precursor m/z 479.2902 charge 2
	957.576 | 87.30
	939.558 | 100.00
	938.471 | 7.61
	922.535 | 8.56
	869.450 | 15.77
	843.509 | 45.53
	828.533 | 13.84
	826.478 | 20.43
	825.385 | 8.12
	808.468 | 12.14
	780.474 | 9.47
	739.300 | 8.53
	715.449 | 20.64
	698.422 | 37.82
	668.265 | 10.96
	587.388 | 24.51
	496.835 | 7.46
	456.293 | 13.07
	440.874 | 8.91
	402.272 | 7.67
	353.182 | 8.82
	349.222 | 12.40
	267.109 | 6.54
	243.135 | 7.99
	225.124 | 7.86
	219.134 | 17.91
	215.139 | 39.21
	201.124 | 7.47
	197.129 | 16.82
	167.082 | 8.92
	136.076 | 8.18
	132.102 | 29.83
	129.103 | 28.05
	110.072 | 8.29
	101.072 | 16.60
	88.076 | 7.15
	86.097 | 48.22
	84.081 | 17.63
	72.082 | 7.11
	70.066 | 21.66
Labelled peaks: 132.102: y1 +L, 402.272: y4 +KAA, 587.388: y6 +GK, 715.449: y7 +Q, 828.533: y8 +I, 243.135: b2 +EI, 826.478: b8, 698.422: y7-NH3, 225.124: b2-H2O, 353.182: b3-H2O, 808.468: b8-H2O, 215.139: a2, 957.576: precursor, 84.081: immonium K-NH3, 86.097: immonium L/I, 101.072: immonium Q
First choice: EIQGKKAAL
Probability: 95%
PTMs: none
Formula: C42H76N12O13
Share of listed intensity explained: 50%
Backbone bonds with an ion: 5 of 8
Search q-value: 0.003
Source protein: Splicing factor 3B subunit 1 (SF3B1, O75533)
Position in protein: 17-25
Protein's organism: Homo sapiens
Order not shown by the fragments: G4-K5, K6-A8

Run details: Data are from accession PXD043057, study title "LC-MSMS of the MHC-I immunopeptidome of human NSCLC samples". The material is from Homo sapiens. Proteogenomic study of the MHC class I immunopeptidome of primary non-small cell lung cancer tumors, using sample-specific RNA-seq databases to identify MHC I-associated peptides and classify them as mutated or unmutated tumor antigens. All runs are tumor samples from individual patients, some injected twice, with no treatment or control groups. Conditions of this sample: material: lung tumor tissue; clinical group: non-small cell lung carcinoma; extract: MHC class I immunoprecipitation (W6/32), eluted peptides. Note that the peptides were measured with no protease digestion. The experiment used orbitrap as its mass spectrometer.